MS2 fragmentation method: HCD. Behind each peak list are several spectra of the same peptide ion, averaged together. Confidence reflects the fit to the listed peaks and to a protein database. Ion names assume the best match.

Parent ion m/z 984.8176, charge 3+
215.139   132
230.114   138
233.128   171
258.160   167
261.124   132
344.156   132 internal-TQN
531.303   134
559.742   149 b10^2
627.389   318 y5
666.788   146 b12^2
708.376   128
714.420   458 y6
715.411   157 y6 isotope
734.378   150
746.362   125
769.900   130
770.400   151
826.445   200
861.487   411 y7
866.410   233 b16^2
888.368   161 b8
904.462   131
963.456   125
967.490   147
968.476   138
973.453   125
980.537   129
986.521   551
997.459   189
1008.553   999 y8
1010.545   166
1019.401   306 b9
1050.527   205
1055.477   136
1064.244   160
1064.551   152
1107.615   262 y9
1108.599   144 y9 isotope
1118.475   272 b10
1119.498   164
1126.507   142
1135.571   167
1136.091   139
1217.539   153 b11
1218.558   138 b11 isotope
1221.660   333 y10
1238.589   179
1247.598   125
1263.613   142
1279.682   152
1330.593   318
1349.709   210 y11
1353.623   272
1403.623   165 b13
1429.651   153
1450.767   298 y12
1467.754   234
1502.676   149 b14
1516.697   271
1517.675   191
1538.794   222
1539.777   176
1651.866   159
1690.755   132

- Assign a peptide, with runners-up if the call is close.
  M[Oxidation]HGLGNDFMVVDAVTQNVFFSPELIR
Conf.: 0.90
Lower-ranked matches: MHGLGNDFM[Oxidation]VVDAVTQNVFFSPELIR (0.10)
The peaks do not settle the modification site.

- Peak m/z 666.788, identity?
  It is b12^2 at m/z 666.788: the first 12 residues (MHGLGNDFMVVD), charge 2+.

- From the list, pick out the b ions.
  b8, b9, b10, b11, b12, b13, b14 and b16.